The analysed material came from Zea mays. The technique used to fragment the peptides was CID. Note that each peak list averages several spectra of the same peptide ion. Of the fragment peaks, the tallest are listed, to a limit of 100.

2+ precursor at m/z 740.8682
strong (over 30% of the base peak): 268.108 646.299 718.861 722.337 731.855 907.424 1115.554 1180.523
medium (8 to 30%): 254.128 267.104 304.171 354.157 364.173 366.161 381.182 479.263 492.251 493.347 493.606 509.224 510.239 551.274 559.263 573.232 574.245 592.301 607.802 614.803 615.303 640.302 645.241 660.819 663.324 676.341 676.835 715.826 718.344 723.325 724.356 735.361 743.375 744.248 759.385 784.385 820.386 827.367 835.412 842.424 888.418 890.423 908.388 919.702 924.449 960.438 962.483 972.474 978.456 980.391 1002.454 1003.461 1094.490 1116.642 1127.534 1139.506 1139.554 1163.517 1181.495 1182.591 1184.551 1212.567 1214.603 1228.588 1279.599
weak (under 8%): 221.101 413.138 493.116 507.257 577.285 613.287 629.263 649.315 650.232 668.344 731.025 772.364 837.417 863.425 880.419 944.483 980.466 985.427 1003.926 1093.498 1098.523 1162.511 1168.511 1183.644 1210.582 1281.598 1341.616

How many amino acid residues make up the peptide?
Residue count: 12.

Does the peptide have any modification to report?
None.

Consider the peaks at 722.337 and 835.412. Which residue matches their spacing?
Observed difference: 113.075. Matching residue: leucine or isoleucine (L/I). Residue mass: 113.084.

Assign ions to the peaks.
381.182	y3
509.224	y4
646.299	y5
759.385	y6
888.418	y7
1002.454	y8
1115.554	y9
1214.603	y10
607.802	y10(2+)
676.341	y11(2+)
267.104	b2
366.161	b3
479.263	b4
722.337	b6
835.412	b7
972.474	b8
1228.588	b10
614.803	b10(2+)
663.324	b11(2+)
629.263	y5-NH3
985.427	y8-NH3
1098.523	y9-NH3
1210.582	b10-H2O
944.483	a8
731.855	prec-H2O(2+)
507.257	int(LHQQ)
1003.461	y8 isotope

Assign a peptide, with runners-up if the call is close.
EHVLNELHQQPH (confident)

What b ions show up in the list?
b2, b3, b4, b6, b7, b8, b10 and b11.